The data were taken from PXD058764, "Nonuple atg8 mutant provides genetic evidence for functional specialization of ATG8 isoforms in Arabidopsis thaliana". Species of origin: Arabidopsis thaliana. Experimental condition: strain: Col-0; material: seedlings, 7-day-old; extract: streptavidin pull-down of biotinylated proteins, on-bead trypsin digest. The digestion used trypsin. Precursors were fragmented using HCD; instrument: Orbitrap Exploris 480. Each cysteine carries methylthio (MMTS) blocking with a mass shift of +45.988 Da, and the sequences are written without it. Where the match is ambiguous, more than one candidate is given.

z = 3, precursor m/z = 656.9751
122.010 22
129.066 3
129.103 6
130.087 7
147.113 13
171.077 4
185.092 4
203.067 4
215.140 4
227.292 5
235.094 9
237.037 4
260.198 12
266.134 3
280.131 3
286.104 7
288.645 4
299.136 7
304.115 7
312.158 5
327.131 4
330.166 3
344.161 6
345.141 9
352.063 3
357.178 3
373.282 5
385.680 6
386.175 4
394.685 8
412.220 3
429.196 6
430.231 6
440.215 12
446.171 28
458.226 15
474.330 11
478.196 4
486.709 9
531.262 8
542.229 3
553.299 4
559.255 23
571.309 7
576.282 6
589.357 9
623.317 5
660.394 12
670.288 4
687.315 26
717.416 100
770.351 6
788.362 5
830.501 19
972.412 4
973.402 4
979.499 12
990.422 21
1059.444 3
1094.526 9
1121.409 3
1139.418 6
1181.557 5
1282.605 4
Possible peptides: {"PSNM[Oxidation]LQTSDCLGADTLIK": "99%"}
Formula: C80H137N21O30S3
Bonds covered: 16 of 17
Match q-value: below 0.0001
Neutral mass: 1967.903 Da
Fragment assignments: 717.416 y7 | 446.171 b4 | 687.315 b6 | 559.255 b5 | 990.422 b9 | 830.501 y8 | 147.113 y1 | 260.198 y2 | 660.394 y6 | 979.499 y9 | 474.330 y4 | 589.357 y5 | 1094.526 y10 | 345.141 internal-GADT | 531.262 a5 | 299.136 b3 | 286.104 internal-TSD-H2O | 130.087 y1-NH3 | 304.115 internal-TSD | 1139.418 b10 | 770.351 b7-H2O | 430.231 internal-LQTS | 129.103 y1-H2O | 312.158 internal-DTL-H2O | 373.282 y3 | 1181.557 y11 | 623.317 b6-CH4SO | 788.362 b7 | 203.067 internal-SD | 215.140 internal-TL | 973.402 b9-NH3 | 1282.605 y12 | 972.412 b9-H2O | 185.092 b2 | 670.288 b6-NH3 | 357.178 internal-LGAD | 542.229 b5-NH3 | 1121.409 b10-H2O | 330.166 internal-DTL | 352.063 internal-SDC | 129.066 internal-GA